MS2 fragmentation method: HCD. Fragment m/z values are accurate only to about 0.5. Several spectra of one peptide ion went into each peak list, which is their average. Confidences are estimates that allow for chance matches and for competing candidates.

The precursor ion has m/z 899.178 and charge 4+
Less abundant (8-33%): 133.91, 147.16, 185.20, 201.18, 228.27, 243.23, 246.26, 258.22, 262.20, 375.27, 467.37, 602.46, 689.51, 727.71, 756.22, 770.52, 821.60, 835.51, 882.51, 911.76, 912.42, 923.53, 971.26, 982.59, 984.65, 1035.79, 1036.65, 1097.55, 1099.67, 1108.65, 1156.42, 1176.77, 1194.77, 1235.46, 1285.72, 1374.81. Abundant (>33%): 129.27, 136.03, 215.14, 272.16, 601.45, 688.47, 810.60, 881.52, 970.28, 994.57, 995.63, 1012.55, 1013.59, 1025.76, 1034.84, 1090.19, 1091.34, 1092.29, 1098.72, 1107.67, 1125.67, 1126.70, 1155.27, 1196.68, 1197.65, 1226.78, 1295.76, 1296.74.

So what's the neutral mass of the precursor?
3592.683 Da, where the mass equals 4 times (m/z − 1.00728).

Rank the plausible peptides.
EIIGYHADIIC[Carbamidomethyl]LQEVQSNHFEDFFSPELDK
Estimated confidence: 0.99
Alternatives: n/a

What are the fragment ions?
[(147.16, "y1"), (262.20, "y2"), (375.27, "y3"), (601.45, "y5"), (688.47, "y6"), (835.51, "y7"), (982.59, "y8"), (1097.55, "y9"), (1226.78, "y10"), (756.22, "y12++"), (970.28, "y16++"), (1034.84, "y17++"), (1098.72, "y18++"), (1155.27, "y19++"), (770.52, "y19+++"), (1235.46, "y20++"), (243.23, "b2"), (1012.55, "b9"), (1125.67, "b10"), (1285.72, "b11"), (129.27, "y1-H2O"), (881.52, "b8-H2O"), (994.57, "b9-H2O"), (1107.67, "b10-H2O"), (215.14, "a2"), (984.65, "a9"), (136.03, "imm Y"), (602.46, "y5 M+1"), (689.51, "y6 M+1"), (882.51, "b8-H2O M+1"), (995.63, "b9-H2O M+1"), (1013.59, "b9 M+1"), (1108.65, "b10-H2O M+1"), (1126.70, "b10 M+1")]